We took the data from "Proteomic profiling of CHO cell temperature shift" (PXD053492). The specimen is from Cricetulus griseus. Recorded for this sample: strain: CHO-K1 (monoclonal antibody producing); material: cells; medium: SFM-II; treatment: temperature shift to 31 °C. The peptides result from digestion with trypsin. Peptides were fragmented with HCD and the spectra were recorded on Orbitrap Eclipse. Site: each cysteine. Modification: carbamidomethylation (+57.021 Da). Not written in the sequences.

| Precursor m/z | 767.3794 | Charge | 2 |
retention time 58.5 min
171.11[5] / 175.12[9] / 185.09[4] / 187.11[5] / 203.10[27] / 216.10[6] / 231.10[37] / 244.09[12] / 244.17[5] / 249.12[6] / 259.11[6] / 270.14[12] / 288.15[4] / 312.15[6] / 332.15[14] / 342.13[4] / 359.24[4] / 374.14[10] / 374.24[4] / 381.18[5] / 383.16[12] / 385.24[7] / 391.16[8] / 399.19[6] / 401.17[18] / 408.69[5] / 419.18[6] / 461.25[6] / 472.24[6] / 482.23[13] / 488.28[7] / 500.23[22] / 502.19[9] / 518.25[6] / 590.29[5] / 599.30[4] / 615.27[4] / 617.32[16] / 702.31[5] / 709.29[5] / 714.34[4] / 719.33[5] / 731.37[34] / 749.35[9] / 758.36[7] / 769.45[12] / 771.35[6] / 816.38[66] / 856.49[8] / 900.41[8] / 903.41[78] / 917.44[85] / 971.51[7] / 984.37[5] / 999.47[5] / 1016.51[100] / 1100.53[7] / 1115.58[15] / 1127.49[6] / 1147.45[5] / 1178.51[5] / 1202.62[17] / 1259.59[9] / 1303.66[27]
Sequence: TETSVVWNNEQVK
Assignment confidence: very strong
Theoretical neutral mass: 1532.7471 Da; Mass error: -1.8 ppm; Cleavages seen: 8 of 12; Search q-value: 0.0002; Measured neutral mass: 1532.744 Da; Cleavage: one end was not made by the enzyme; Order not shown by the fragments: T1-E2, N9-E10, Q11-K13
Interpreted peaks:
y3 +QVK: 374.24
y6 +NNE: 731.37
y8 +VW: 1016.51
y9 +V: 1115.58
y10 +S: 1202.62
y11 +T: 1303.66
b2 +TE: 231.10
b3 +T: 332.15
b4 +S: 419.18
b5 +V: 518.25
b6 +V: 617.32
b8 +WN: 917.44
y6-NH3: 714.34
b4-H2O: 401.17
b5-H2O: 500.23
b6-H2O: 599.30
b8-NH3: 900.41
a2: 203.10
internal SV: 187.11
internal NE-CO: 216.10
internal NE: 244.09
internal TSV-H2O: 270.14
internal TSV: 288.15